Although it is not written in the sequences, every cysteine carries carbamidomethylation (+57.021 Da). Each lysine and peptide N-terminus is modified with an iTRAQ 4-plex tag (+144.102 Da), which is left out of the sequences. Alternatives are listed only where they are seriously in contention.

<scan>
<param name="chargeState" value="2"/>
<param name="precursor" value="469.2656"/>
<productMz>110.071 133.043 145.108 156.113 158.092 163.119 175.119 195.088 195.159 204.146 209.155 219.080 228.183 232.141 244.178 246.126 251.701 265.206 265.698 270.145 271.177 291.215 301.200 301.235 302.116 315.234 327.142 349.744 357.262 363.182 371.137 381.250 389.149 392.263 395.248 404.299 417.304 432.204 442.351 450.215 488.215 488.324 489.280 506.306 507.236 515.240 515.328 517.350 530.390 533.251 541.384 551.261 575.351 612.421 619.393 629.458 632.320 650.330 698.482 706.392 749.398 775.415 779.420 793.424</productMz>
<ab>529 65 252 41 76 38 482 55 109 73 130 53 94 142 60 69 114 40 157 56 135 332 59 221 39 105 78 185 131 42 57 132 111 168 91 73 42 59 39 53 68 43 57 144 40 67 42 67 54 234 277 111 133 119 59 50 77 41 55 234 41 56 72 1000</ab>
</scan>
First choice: SMSTVIR, probability 99%
Chemical formula: C36[13C]3H72N11[15N]O12S; Precursor mass error: -1.9 ppm; Matched intensity: 28%; Bond coverage: 6 of 6; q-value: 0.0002; Stretches of unproven order: none
Assigned peaks: y1 at 175.119, tag ion at 145.108, b4-H2O at 533.251, y6 at 706.392, b1 at 232.141, y2-NH3 at 271.177, y5 at 575.351, b4 at 551.261, b5-H2O at 632.320, y1-NH3 at 158.092, a1 at 204.146, b3-H2O at 432.204, b3 at 450.215, y4 at 488.324, b2 at 363.182, b5 at 650.330

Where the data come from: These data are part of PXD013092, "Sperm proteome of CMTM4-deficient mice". Source organism: Mus musculus. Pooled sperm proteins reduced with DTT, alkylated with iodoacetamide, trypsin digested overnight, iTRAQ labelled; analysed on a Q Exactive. The sample: material: sperm; itraq mix: Cmtm4 knockout and wild type. The digestion used trypsin. The experiment used Q Exactive as its mass spectrometer.